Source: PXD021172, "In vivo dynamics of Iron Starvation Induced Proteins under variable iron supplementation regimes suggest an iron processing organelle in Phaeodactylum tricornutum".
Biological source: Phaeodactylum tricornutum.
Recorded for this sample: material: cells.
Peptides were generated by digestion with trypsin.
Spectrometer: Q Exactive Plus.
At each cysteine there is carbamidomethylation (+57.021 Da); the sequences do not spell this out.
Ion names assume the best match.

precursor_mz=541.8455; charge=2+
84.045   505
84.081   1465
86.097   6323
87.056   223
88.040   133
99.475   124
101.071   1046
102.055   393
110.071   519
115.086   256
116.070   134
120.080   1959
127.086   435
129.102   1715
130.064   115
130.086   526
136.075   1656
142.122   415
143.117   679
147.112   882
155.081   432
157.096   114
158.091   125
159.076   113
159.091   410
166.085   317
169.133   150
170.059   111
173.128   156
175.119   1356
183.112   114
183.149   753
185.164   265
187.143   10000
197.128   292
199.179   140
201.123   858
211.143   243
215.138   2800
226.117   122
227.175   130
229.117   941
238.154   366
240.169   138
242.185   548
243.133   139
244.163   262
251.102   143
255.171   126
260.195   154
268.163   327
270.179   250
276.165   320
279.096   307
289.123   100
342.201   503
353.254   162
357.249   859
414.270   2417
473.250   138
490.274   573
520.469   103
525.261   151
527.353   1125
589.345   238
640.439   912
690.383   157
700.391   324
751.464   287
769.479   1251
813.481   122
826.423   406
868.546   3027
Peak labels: immonium E-H2O at 84.045; immonium K-NH3 at 84.081; immonium L/I at 86.097; immonium E at 102.055; int(GP-CO) at 127.086; y1-H2O at 129.102; y1-NH3 at 130.086; y1 at 147.112; int(GP) at 155.081; int(PI-CO) at 183.149; a2 at 187.143; b2-H2O at 197.128; int(IL-CO) at 199.179; int(VE-CO) at 201.123; int(PI) at 211.143; b2 at 215.138; int(IL) at 227.175; int(VE) at 229.117; y2-H2O at 242.185; int(EI) at 243.133; y2 at 260.195; int(LGP) at 268.163; int(IVE) at 342.201; y3 at 357.249; y4 at 414.270; y5 at 527.353; y6 at 640.439; y7-H2O at 751.464; y7 at 769.479; y8 at 868.546
Top hit: TIVEILGPIK
Match probability: 0.99
Modifications: none | Elemental formula: C51H91N11O14 | Calculated mass: 1081.6747 Da | Bonds covered: 8 of 9 | Protein's organism: Phaeodactylum tricornutum | Observed mass: 1081.676 Da